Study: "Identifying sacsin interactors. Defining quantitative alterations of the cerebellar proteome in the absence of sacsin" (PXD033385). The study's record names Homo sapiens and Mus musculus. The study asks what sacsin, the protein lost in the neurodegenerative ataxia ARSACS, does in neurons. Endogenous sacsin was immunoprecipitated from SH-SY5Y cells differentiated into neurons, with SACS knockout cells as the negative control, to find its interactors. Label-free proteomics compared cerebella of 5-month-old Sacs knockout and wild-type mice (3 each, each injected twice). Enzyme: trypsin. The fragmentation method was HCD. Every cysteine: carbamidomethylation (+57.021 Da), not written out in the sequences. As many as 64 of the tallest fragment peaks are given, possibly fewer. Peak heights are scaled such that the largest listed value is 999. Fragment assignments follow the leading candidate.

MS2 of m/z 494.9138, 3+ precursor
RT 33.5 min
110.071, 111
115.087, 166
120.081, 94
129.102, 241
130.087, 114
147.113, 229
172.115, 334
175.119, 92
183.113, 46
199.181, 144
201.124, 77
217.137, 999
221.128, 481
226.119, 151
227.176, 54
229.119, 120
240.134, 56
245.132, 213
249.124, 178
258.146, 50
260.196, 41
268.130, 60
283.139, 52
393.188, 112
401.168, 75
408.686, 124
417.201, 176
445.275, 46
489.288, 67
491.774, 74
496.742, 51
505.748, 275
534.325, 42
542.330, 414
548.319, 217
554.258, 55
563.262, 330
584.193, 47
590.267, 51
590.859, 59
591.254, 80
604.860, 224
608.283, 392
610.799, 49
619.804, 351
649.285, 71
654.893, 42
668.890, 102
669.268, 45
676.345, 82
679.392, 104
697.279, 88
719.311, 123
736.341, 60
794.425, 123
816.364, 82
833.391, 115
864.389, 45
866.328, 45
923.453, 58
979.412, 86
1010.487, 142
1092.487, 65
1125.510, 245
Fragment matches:
mz,ion
147.113,y(1)
260.196,y(2)
445.275,y(4)
542.330,y(5)
679.392,y(6)
794.425,y(7)
923.453,y(8)
1010.487,y(9)
505.748,y(9)(2+)
1125.510,y(10)
563.262,y(10)(2+)
619.804,y(11)(2+)
676.345,y(12)(2+)
245.132,b(2)
129.102,y(1)-18
130.087,y(1)-17
496.742,y(9)-18(2+)
554.258,y(10)-18(2+)
610.799,y(11)-18(2+)
217.137,a(2)
199.181,LL-28 internal
201.124,LD-28 internal
227.176,LL internal
229.119,LD internal
283.139,PGQ internal
110.071,immonium H
Ranked matches:
  MLLDSEDHPGQLK - 0.99
Modifications: none; Mass error: +0.8 ppm; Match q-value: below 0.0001; Protein match: Pyrroline-5-carboxylate reductase 2 (Pycr2, Q922Q4); Residues: 216-228; Species: Mus musculus; Order taken from the database: G10-Q11
Likely interfering peptide: TFEGVDPQNTSMR [z=3] - y(1) 175.119, b(2) 249.124, y(3) 393.188, y(5) 608.283, b(6) 649.285, y(6) 736.341, y(7) 833.391